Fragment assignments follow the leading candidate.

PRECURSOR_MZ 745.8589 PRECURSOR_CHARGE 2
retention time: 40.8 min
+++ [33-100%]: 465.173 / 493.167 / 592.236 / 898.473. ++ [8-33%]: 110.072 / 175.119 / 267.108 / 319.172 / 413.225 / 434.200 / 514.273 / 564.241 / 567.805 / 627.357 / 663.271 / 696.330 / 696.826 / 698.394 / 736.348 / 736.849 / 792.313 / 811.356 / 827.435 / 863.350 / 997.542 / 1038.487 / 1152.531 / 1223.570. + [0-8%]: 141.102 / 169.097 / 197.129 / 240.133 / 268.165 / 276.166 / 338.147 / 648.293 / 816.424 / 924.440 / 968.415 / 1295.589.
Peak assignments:
175.12  y1+
319.17  y3+
434.20  y4+
648.29  y6+
811.36  y7+
924.44  y8+
1038.49  y9+
1152.53  y10+
1223.57  y11+
696.33  y13++
197.13  b2+
268.17  b3+
240.13  internal PAA
696.83  y13++ iso1
Likeliest peptide: VPAANNIYVDDSGR
Reliability: probable
Other possibilities: -
Chemical formula: C63H99N19O23
Monoisotopic mass: 1489.7161 Da
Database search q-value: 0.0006
Source protein: Formate--tetrahydrofolate ligase (fhs, A0ABX6EL56)
Precursor neutral mass: 1489.703 Da
Residues the ladder does not order: V9-D10, S12-G13

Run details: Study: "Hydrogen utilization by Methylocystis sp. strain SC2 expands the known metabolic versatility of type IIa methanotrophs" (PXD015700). The sample comes from Methylocystis hydrogenophila. Enzymatic digestion was performed using trypsin. Measurements were performed with Q Exactive as the instrument.